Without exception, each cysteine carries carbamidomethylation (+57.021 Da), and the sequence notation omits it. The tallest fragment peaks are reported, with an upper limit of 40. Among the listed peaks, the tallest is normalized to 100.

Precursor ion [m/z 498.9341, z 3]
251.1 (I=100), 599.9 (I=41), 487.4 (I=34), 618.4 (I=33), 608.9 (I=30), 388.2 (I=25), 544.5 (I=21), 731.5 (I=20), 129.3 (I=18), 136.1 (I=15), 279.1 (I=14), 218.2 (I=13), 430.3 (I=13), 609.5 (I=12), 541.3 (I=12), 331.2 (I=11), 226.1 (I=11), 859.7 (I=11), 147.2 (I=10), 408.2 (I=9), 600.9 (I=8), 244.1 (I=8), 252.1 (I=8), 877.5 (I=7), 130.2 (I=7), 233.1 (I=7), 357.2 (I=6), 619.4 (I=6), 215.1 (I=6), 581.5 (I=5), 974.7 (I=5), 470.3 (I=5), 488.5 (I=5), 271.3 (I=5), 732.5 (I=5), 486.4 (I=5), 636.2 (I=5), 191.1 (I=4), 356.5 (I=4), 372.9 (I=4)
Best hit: DYELDKIMVGLAK
Conf.: 99%
Elemental formula: C67H111N15O21S | Theoretical neutral mass: 1493.7800 Da | Precursor mass error: +0.3 ppm | Share of listed intensity explained: 78% | Source protein: Protein meaA (KEC54_01200, A0AAX3WFR7) | Location: 642-654 | Protein's organism: Methylorubrum extorquens | Observed mass: 1493.780 Da | Residues whose order the peaks leave open: D1-Y2
Interpreted peaks: {"y1+": 147.2, "y2+": 218.2, "y3+": 331.2, "y4+": 388.2, "y5+": 487.4, "y5++": 244.1, "y6+": 618.4, "y7+": 731.5, "y8+": 859.7, "y9+": 974.7, "y10++": 544.5, "y11++": 608.9, "b2+": 279.1, "b3+": 408.2, "b5+": 636.2, "b7+": 877.5, "y5-NH3+": 470.3, "y11-H2O++": 599.9, "a2+": 251.1, "y8++ or b7-H2O++": 430.3, "imm. Y": 136.1, "y5+ isotope": 488.5, "y6+ isotope": 619.4, "y7+ isotope": 732.5}

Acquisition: The sample under study is from Methylorubrum extorquens PA1. The proteins underwent trypsin digestion. The instrument was Orbitrap Fusion, and the fragmentation method was HCD. Fragments were measured at unit resolution, so match them within 0.5 m/z.